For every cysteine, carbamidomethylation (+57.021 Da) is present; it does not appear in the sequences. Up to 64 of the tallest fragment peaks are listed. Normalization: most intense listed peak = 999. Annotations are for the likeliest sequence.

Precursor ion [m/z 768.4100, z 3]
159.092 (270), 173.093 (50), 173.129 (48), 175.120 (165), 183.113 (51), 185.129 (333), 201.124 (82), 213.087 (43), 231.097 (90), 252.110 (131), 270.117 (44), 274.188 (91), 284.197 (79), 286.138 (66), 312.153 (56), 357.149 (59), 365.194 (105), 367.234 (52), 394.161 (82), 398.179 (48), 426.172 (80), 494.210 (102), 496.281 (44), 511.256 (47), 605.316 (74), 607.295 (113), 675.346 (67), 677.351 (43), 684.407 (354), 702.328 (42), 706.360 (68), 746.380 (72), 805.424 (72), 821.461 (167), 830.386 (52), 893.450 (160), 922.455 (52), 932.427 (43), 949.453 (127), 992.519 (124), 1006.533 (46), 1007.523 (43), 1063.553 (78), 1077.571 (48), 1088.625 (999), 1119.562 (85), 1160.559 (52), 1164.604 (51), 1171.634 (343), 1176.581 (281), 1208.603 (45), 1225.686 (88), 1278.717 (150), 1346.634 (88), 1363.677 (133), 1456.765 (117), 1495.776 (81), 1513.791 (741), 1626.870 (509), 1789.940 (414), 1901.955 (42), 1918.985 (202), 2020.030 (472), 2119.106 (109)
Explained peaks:
- y10, 1088.625
- y15, 1513.791
- y16, 1626.870
- y19, 2020.030
- y17, 1789.940
- y6, 684.407
- b2, 185.129
- y18, 1918.985
- y7, 821.461
- y1, 175.120
- y14, 1456.765
- y20, 2119.106
- int TE, 231.097
- y11, 1225.686
- int TEY, 394.161
- int VT, 201.124
- y15-H2O, 1495.776
- b3, 284.197
- y16-NH3^2+, 805.424
- b4-H2O, 367.234
- int VT-H2O, 183.113
- int VT-CO, 173.129
- b6, 677.351
- int TE-H2O, 213.087
- y18-NH3, 1901.955
Peptide call: ALVTEYIGSGSHPGLHPVALER
Confidence: very high, 99%
Mods: none; Explained intensity: 60%; Species: Streptomyces rimosus; Observed mass: 2302.208 Da; Stretches of unproven order: A1-L2, S9-S11, P13-L15, P17-E21

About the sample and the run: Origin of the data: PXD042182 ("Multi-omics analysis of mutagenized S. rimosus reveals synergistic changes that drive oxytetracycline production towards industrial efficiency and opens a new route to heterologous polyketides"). Sample species: Streptomyces rimosus subsp. rimosus. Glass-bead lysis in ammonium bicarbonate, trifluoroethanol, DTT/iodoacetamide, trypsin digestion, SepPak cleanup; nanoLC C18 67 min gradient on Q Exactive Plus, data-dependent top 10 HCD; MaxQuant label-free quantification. Sample conditions: material: cells. Protein digestion was performed with trypsin. Charge deconvolution was applied to those fragments whose charge was readable.